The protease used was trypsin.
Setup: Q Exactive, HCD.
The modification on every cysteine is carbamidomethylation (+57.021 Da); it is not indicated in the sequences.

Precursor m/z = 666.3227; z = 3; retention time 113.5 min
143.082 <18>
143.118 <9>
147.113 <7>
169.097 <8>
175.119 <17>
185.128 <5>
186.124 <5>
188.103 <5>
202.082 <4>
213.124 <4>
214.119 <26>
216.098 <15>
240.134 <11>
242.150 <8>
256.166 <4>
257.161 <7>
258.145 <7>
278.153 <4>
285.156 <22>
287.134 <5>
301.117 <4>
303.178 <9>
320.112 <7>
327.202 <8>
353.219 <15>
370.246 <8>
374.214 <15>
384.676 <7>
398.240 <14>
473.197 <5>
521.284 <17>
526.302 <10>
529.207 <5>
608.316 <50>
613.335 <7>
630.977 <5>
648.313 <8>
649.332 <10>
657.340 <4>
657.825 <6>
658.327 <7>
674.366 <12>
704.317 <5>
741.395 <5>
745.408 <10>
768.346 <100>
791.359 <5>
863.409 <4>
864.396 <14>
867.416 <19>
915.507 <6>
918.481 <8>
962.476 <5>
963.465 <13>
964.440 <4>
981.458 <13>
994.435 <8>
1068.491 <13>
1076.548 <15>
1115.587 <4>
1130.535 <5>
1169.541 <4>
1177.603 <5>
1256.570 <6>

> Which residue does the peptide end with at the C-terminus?
That is arginine (R).

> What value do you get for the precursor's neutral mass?
1995.946 Da, i.e. (m/z − 1.00728) × 3.

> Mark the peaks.
175.119 -> y1 +R; 303.178 -> y2 +Q; 374.214 -> y3 +A; 521.284 -> y4 +F; 608.316 -> y5 +S; 768.346 -> y6 +C; 384.676 -> y6^2+; 867.416 -> y7 +V; 981.458 -> y8 +N; 1068.491 -> y9 +S; 1169.541 -> y10 +T; 1256.570 -> y11 +S; 963.465 -> y18^2+; 143.082 -> b2 +AA; 214.119 -> b3 +A; 285.156 -> b4 +A; 398.240 -> b5 +L; 526.302 -> b6 +Q; 613.335 -> b7 +S; 741.395 -> b8 +Q; 1130.535 -> b12; 964.440 -> y8-NH3; 791.359 -> y14-H2O^2+; 186.124 -> a3; 257.161 -> a4; 370.246 -> a5; 185.128 -> internal AL; 188.103 -> internal QS-CO; 202.082 -> internal SN; 216.098 -> internal QS; 242.150 -> internal LQ; 256.166 -> internal AAL; 327.202 -> internal AAAL

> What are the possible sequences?
AAAALQSQSTSNVCSFAQR
ID confidence: near certain, 99%
Not ruled out: none

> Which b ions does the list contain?
b2, b3, b4, b5, b6, b7, b8 and b12.

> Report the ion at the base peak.
The signal at m/z 768.346 is annotated y6: the last 6 residues (CSFAQR), charge 1+.

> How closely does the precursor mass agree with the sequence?
Calc. m/z 666.3217, error +1.5 ppm.